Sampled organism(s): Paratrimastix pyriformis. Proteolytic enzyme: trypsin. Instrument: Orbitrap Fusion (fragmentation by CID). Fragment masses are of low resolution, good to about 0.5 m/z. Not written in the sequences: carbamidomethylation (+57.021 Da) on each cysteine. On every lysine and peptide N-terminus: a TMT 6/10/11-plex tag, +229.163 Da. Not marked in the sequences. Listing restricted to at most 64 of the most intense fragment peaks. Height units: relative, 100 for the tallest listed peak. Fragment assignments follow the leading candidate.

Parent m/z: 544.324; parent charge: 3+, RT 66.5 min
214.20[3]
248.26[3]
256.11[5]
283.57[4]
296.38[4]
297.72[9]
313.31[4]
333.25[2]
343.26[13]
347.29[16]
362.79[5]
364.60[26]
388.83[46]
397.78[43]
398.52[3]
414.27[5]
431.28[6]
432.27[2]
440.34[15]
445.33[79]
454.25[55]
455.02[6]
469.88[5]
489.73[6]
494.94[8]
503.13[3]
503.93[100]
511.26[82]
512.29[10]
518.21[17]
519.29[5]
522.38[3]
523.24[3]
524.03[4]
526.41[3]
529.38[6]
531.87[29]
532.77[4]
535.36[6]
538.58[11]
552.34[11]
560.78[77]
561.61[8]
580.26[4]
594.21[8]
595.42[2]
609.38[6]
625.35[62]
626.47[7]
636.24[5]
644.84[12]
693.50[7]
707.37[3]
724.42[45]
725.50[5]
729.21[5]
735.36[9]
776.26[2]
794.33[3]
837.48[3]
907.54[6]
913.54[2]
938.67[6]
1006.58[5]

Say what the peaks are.
343.26 -> y3 +PAR, 414.27 -> y4 +A, 511.26 -> y5 +P, 256.11 -> y5²⁺, 625.35 -> y6 +N, 724.42 -> y7 +V, 362.79 -> y7²⁺, 837.48 -> y8 +I, 938.67 -> y9 +T, 469.88 -> y9²⁺, 297.72 -> b4²⁺, 347.29 -> b5²⁺ +V, 397.78 -> b6²⁺ +T, 907.54 -> b7 +I, 454.25 -> b7²⁺, 1006.58 -> b8 +V, 503.93 -> b8²⁺, 560.78 -> b9²⁺ +N, 609.38 -> b10²⁺ +P, 644.84 -> b11²⁺ +A, 445.33 -> b7-H2O²⁺, 538.58 -> precursor-H2O³⁺, 512.29 -> y5+i, 626.47 -> y6+i, 725.50 -> y7+i

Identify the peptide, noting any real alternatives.
  AHGVVTIVNPAPAR, 0.99

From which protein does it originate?
Ribokinase (PAPYR_3661, A0ABQ8URC1), residues 158 to 171.

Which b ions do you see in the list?
b4, b5, b6, b7, b8, b9, b10 and b11.